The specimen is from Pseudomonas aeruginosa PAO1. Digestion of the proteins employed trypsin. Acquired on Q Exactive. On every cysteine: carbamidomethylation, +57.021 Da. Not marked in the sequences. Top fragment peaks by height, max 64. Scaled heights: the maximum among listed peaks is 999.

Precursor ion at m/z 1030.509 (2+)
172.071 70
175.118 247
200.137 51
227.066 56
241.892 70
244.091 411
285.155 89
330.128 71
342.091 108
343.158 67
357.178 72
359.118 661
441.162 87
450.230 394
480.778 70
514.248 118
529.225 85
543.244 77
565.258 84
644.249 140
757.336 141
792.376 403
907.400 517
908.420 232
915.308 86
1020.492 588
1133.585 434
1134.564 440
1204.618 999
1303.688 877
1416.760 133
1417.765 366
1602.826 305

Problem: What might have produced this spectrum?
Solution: DQDVDAIVALIDQVDSSTR
P(correct): 99%
Not ruled out: none in contention

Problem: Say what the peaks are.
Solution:
m/z 1204.618: y11
m/z 1303.688: y12
m/z 359.118: b3
m/z 1020.492: y9
m/z 907.400: y8
m/z 1133.585: y10
m/z 244.091: b2
m/z 792.376: y7
m/z 450.230: y4
m/z 1602.826: y15
m/z 175.118: y1
m/z 757.336: b7
m/z 644.249: b6
m/z 1416.760: y13
m/z 342.091: b3-NH3
m/z 441.162: b4-NH3
m/z 565.258: y5
m/z 357.178: internal IDQ
m/z 330.128: internal DVD
m/z 343.158: internal QDV
m/z 227.066: b2-NH3

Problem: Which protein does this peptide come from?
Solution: Dual-action ribosomal maturation protein DarP (darP, Q9HVU8), residues 79 to 97.

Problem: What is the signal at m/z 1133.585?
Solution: m/z 1133.585 represents y10, namely the last 10 residues (LIDQVDSSTR), charge 1+.

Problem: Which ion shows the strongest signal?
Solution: The ion at m/z 1204.618 is y11, corresponding to the last 11 residues (ALIDQVDSSTR), charge 1+.

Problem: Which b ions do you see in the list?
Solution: b2, b3, b6 and b7.